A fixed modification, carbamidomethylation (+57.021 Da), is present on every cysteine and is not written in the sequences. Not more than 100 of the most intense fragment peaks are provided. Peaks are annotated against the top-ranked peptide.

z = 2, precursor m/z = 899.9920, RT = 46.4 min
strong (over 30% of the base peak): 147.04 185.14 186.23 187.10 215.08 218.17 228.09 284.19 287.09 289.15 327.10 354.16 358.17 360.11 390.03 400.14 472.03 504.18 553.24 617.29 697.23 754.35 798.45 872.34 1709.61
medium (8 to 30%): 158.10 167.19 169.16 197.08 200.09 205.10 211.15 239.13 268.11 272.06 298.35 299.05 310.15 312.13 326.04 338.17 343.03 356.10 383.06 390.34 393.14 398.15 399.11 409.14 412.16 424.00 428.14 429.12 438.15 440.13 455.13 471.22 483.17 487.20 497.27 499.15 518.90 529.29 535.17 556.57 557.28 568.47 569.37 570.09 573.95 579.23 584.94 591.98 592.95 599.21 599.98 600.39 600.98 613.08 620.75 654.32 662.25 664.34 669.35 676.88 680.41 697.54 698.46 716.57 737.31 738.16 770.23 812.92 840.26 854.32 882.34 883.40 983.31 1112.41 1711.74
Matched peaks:
147.04: y(1)
218.17: y(2)
289.15: y(3)
360.11: y(4)
358.17: b(3)
472.03: b(4)
569.37: b(5)
697.23: b(6)
798.45: b(7)
983.31: b(9)
1112.41: b(10)
200.09: y(2)-H2O
272.06: y(3)-NH3
455.13: b(4)-NH3
680.41: b(6)-NH3
770.23: a(7)
669.35: a(6) or y(7)-H2O
Top hit: [Carbamyl]-TGRNPQTGKEITIAAAK (0.70); something unlisted (0.30)
Observed mass: 1797.969 Da

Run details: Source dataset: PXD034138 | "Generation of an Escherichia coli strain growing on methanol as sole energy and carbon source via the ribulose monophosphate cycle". Organism: Escherichia coli. Conditions of this sample: material: cells. The protein sample was treated with trypsin for digestion. Which instrument? Orbitrap Fusion Lumos. Fragment m/z values are accurate only to about 0.5.